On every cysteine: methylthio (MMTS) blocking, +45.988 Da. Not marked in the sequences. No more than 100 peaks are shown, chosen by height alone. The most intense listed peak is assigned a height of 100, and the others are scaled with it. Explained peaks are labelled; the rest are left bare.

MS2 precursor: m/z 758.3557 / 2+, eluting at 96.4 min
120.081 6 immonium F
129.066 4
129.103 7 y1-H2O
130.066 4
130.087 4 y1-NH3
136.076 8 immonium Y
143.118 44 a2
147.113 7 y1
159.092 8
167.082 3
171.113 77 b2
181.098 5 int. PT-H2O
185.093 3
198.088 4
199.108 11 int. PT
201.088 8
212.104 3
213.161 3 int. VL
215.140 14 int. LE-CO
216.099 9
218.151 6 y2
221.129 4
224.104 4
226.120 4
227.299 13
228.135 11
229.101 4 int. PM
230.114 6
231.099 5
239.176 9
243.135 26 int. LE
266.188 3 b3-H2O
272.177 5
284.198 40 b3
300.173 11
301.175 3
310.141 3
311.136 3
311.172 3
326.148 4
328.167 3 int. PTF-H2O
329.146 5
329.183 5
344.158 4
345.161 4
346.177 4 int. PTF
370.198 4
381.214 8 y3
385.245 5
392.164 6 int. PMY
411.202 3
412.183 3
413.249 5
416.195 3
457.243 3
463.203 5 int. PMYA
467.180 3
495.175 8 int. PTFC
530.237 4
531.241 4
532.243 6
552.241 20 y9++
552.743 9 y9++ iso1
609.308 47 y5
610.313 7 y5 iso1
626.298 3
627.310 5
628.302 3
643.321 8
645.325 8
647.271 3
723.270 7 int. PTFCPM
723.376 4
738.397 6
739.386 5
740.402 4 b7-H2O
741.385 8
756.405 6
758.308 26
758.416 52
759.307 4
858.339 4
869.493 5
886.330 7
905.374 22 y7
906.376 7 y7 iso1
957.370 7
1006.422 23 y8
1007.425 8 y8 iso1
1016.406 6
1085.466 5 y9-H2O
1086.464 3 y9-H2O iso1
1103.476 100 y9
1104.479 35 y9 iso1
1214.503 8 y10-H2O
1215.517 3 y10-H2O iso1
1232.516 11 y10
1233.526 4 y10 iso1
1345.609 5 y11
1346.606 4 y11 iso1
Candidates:
1. AVLEPTFCPMYAK (99%)
Elemental formula: C69H106N14O18S3
Calculated mass: 1514.6972 Da
Mass error: -0.2 ppm
Bond coverage: 9 of 12
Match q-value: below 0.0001
Measured neutral mass: 1514.697 Da
Residues whose order the peaks leave open: A1-V2, F7-C8, P9-M10

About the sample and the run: The sample was prepared from Arabidopsis thaliana. Sample conditions: strain: Col-0; material: seedlings, 7-day-old; extract: streptavidin pull-down of biotinylated proteins, on-bead trypsin digest. The proteins were cleaved with trypsin. Measured on Orbitrap Exploris 480 (HCD).